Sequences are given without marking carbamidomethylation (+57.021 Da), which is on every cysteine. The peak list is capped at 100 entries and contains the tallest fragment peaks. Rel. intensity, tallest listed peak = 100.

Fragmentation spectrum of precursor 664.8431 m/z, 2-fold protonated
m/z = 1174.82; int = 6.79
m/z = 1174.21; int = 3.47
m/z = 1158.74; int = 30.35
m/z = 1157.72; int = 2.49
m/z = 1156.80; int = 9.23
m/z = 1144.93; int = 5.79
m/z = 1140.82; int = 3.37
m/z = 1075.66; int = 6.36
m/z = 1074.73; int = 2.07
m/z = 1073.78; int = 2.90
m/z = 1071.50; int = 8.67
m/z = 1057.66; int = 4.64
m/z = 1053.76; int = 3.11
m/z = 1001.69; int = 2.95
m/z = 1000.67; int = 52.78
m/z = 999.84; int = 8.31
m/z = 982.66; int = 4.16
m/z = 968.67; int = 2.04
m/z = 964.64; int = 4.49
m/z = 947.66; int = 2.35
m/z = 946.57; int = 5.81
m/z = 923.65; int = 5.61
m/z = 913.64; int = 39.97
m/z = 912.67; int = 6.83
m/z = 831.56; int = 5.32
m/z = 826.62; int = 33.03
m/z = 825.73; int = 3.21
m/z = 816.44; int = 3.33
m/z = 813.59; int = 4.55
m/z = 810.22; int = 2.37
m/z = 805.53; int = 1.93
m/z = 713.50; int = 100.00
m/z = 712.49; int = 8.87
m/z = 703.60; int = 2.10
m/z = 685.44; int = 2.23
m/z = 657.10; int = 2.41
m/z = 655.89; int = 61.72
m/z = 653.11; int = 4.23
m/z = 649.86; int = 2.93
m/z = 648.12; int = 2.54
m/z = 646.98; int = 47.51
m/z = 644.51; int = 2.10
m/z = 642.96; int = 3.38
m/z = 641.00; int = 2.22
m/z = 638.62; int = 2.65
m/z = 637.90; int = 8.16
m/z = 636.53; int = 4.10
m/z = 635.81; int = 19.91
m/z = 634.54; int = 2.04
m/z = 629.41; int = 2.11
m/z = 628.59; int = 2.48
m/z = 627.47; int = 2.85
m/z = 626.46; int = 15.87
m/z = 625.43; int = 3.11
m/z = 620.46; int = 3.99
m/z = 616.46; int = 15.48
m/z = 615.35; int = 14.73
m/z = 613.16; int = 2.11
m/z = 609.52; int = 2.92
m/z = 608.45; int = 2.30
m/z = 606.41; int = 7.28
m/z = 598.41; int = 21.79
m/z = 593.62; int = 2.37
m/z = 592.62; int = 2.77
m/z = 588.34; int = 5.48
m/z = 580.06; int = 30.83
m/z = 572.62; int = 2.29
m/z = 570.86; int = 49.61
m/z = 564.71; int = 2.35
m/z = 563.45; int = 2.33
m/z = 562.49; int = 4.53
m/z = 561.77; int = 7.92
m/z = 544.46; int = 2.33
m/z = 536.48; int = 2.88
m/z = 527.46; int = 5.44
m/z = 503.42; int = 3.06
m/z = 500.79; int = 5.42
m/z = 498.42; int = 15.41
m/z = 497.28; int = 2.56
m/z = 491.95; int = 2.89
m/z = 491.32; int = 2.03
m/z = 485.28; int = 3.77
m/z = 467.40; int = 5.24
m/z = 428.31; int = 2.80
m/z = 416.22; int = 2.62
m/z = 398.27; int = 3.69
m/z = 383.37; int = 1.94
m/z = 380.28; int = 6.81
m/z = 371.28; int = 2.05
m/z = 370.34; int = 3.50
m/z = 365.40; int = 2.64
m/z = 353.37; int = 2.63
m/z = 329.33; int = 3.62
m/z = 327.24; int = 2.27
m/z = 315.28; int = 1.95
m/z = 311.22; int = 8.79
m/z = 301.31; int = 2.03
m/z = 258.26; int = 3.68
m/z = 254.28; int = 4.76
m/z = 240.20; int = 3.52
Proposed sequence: VASASSLSQDEVK(+8) (0.99)
PTMs: a heavy SILAC label on K13
Formula: C48[13C]6H93N13[15N]2O23
Error: +0.4 ppm
Intensity explained: 62%
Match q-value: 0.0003
Protein: HTH-type transcriptional regulator MgrA (mgrA, P0C1S0)
Position in protein: 116-128
Species: Staphylococcus aureus
Measured neutral mass: 1327.672 Da
Explained peaks:
240.20: b3-H2O
254.28: y2
258.26: b3
301.31: a4
311.22: b4-H2O
329.33: b4
365.40: y3-H2O
383.37: y3
398.27: b5-H2O
498.42: y4
503.42: b6
580.06: y11++
598.41: b7-H2O
608.45: y5-H2O
615.35: y12++
616.46: b7
626.46: y5
627.47: y5 13C
655.89: precursor-H2O++
685.44: b8-H2O
703.60: b8
713.50: y6
813.59: b9-H2O
826.62: y7
831.56: b9
913.64: y8
946.57: b10
947.66: b10 13C
982.66: y9-H2O
1000.67: y9
1001.69: y9 13C
1053.76: y10-H2O
1057.66: b11-H2O
1071.50: y10
1075.66: b11
1156.80: b12-H2O
1158.74: y11
1174.82: b12

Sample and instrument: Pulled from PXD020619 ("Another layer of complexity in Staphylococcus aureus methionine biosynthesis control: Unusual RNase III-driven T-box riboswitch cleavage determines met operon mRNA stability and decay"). Sample species: Staphylococcus aureus subsp. aureus str. Newman. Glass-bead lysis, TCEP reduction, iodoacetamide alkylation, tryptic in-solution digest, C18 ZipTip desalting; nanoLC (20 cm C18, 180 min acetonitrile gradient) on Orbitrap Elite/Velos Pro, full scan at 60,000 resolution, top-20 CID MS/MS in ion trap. The proteins were cleaved with trypsin. Precursors were fragmented using CID. Fragment tolerance: 0.5 m/z.